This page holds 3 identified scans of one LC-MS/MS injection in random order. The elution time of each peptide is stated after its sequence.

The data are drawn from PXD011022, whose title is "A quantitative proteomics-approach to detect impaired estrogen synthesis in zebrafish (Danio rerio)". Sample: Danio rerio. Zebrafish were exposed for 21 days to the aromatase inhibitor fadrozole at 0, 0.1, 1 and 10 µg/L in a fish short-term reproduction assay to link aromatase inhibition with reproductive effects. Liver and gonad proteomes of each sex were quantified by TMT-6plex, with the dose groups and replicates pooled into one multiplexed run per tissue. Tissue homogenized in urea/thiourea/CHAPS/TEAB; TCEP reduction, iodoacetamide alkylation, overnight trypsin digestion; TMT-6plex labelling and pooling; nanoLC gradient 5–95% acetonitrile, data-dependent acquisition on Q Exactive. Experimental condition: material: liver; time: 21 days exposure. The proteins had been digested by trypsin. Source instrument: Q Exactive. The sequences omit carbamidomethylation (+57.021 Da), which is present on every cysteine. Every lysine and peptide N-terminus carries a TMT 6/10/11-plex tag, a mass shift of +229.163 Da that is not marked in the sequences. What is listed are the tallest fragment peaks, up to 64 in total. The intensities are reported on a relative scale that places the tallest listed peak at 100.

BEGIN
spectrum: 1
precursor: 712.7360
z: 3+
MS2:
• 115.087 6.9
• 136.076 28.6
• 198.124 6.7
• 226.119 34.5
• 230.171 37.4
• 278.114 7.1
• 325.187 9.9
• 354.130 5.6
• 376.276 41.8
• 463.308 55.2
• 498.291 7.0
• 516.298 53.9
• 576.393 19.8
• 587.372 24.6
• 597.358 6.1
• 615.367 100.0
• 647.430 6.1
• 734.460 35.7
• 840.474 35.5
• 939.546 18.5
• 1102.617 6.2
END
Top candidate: GQTVPQVYNSVSALSK - 99%
Ion assignments: 136.076 immonium Y, 198.124 internal PQ-CO, 226.119 internal PQ, 230.171 intact tag, 278.114 internal YN, 325.187 internal VPQ, 376.276 y1, 463.308 y2, 498.291 b3-H2O, 516.298 b3, 576.393 y3, 587.372 a4, 597.358 b4-H2O, 615.367 b4, 647.430 y4, 734.460 y5, 840.474 b6, 939.546 b7, 1102.617 b8
RT: 48.9 min

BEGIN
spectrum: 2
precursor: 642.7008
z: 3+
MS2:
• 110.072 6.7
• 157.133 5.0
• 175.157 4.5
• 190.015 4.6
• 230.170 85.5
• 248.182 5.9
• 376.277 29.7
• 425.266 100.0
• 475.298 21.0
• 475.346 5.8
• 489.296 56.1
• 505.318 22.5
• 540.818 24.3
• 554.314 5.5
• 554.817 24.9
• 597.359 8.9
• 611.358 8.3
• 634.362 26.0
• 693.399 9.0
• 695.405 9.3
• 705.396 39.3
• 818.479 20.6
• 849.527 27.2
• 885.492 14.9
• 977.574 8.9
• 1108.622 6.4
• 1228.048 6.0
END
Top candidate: KFDQMLAEEK - 99%
Ion assignments: 230.170 intact tag, 376.277 y1, 425.266 b3++, 489.296 b4++, 505.318 y2, 554.817 b5++, 611.358 b6++, 634.362 y3, 705.396 y4, 818.479 y5, 849.527 b3, 1108.622 b5
RT: 42.7 min

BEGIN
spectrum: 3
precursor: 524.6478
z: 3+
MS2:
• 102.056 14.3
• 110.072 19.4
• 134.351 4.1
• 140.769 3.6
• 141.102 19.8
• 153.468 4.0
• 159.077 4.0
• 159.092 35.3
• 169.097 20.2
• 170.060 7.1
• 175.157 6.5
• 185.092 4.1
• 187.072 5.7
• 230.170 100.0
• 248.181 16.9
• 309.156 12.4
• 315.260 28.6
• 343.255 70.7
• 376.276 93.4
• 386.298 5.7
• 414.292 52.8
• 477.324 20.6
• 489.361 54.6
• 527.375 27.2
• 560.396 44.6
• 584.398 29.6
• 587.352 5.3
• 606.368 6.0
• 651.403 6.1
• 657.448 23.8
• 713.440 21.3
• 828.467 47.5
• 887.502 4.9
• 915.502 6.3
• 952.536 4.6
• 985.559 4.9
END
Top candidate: IALGEDSPAIK - 99%
Ion assignments: 102.056 immonium E, 141.102 internal PA-CO, 159.077 internal GE-CO, 169.097 internal PA, 185.092 internal SP, 187.072 internal GE, 230.170 intact tag, 315.260 a1, 343.255 b1, 376.276 y1, 386.298 a2, 414.292 b2, 489.361 y2, 527.375 b3, 560.396 y3, 584.398 b4, 657.448 y4, 713.440 b5, 828.467 b6, 887.502 a7, 915.502 b7
RT: 39.4 min